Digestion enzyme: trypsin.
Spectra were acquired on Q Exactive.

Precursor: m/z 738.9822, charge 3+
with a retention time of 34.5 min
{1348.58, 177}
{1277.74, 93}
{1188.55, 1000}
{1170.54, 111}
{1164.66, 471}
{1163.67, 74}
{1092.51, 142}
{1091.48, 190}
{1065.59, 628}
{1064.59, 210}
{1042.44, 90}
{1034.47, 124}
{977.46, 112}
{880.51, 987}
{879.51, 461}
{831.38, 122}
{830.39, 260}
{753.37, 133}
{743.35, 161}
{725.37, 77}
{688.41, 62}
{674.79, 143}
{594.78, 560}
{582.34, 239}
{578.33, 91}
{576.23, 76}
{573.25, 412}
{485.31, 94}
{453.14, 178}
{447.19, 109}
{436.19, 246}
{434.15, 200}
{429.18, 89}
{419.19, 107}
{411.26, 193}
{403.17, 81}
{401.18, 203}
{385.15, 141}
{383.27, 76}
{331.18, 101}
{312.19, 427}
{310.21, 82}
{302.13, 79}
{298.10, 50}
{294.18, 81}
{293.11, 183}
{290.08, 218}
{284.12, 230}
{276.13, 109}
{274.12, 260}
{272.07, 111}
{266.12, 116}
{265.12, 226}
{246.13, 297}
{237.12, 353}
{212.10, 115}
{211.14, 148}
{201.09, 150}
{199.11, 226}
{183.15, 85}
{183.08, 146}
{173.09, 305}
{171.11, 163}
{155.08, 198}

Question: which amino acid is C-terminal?
Lysine (K)

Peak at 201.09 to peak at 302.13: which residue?
They sit 101.04 apart, and that matches threonine (T) (residue mass 101.05).

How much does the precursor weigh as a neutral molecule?
The expression (m/z − 1.00728) × 3 evaluates to 2213.925 Da.

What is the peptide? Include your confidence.
EATYEC(cam)LC(cam)PGGFSGLHC(cam)EK, very strong

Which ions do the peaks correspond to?
a(2) (173.09); b(2)-H2O (183.08); b(2) (201.09); int. PGG (212.10); b(3)-H2O (284.12); b(3) (302.13); int. EC(cam)L-H2O (385.15); int. EC(cam)L (403.17); int. C(cam)LC(cam) (434.15); y(3) (436.19); b(4)-H2O (447.19); int. YEC(cam) (453.14); y(4) (573.25); b(5)-H2O (576.23); y(11)++ (594.78); y(12)++ (674.79); y(6) (743.35); y(7) (830.39); y(8) (977.46); y(9) (1034.47); y(11)-H2O (1170.54); y(11) (1188.55); y(12) (1348.58)